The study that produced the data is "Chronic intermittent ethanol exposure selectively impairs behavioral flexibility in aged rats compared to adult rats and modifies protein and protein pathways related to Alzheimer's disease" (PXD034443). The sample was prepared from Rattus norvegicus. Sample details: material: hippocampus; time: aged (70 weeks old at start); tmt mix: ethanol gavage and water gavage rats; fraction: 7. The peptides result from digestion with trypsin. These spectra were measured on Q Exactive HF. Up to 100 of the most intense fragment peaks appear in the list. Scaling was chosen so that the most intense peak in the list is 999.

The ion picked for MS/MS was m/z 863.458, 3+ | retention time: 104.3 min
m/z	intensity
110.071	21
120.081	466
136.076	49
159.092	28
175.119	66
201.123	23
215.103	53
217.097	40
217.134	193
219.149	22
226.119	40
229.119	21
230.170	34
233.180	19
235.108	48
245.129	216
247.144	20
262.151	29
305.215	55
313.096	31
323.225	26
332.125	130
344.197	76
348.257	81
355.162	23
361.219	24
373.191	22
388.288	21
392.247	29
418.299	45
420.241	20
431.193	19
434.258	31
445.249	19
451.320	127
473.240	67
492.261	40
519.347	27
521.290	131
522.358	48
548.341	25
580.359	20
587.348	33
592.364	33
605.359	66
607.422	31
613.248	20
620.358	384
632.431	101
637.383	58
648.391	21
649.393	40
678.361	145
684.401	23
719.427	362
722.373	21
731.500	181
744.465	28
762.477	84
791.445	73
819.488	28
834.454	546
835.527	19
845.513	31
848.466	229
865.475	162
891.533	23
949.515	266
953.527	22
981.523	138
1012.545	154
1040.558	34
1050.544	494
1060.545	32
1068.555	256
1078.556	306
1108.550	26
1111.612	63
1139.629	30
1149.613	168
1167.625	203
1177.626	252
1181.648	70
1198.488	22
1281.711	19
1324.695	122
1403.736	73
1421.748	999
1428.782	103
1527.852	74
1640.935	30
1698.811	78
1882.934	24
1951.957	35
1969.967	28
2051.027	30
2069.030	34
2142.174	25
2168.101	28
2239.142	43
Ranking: {"(tmtpro)-SEVVDFSVPFVETGISVMVSR": "99%"}
Share of listed intensity explained: 71%; Bonds covered: 19 of 20; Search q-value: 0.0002; Source protein: Glutamate receptor ionotropic, NMDA 2A (Grin2a, Q00959); Precursor neutral mass: 2587.352 Da
What each peak is:
120.08,F immonium
175.12,y1
201.12,int IS
215.10,int VD
217.10,int FS-H2O
217.13,int PF-CO
219.15,int FV-CO
229.12,int EV
235.11,int FS
245.13,int PF
247.14,int FV
262.15,y2
305.22,tag ion
344.20,y3-NH3
361.22,y3
392.25,b1
473.24,int PFVE
492.26,y4
521.29,b2
592.36,a3
620.36,b3
678.36,y6
719.43,b4
791.45,y7
834.45,b5
848.47,y8
949.52,y9
953.53,a6
981.52,b6
1040.56,a7
1050.54,b7-H2O
1060.55,y10-H2O
1068.56,b7
1078.56,y10
1139.63,a8
1149.61,b8-H2O
1167.63,b8
1177.63,y11
1324.70,y12
1403.74,y13-H2O
1421.75,y13